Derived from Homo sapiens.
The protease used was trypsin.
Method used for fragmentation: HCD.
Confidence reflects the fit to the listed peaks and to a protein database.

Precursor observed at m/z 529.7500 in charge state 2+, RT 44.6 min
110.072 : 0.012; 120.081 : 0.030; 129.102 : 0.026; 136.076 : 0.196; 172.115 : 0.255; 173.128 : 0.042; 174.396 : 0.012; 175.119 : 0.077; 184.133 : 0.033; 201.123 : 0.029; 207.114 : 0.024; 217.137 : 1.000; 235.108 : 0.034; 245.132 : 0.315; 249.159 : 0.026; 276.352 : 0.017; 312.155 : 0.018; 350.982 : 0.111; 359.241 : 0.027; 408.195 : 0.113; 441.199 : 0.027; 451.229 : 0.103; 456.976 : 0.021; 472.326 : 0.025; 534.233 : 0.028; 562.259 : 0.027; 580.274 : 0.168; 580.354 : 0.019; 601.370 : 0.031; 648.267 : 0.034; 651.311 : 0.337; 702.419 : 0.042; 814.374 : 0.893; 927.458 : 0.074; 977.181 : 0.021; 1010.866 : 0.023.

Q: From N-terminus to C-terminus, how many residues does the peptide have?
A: Number of residues: 8.

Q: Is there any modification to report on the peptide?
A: Yes, it carries deamidation on Q7.

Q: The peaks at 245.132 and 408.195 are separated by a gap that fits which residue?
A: The difference is 163.063, which corresponds to tyrosine (Y), residue mass 163.063.

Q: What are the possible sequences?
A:
- MLYAEFQ(+0.98)R (0.99)

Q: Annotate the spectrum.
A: {"imm(F)": 120.081, "imm(Y)": 136.076, "y1": 175.119, "int YA-CO": 207.114, "a2": 217.137, "int YA": 235.108, "b2": 245.132, "b3": 408.195, "y3": 451.229, "y4-H2O": 562.259, "y4": 580.274, "y5": 651.311, "y6": 814.374, "y7": 927.458}

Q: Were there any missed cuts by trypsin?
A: The peptide contains none.

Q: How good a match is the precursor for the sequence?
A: The calculated m/z is 529.7524, so the error is -4.5 ppm.

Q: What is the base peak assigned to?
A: m/z 217.137 represents a2, namely the first 2 residues (ML), charge 1+, minus CO.

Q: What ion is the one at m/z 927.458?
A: The peak at m/z 927.458 is assigned to y7, which represents the last 7 residues (LYAEFQR), charge 1+.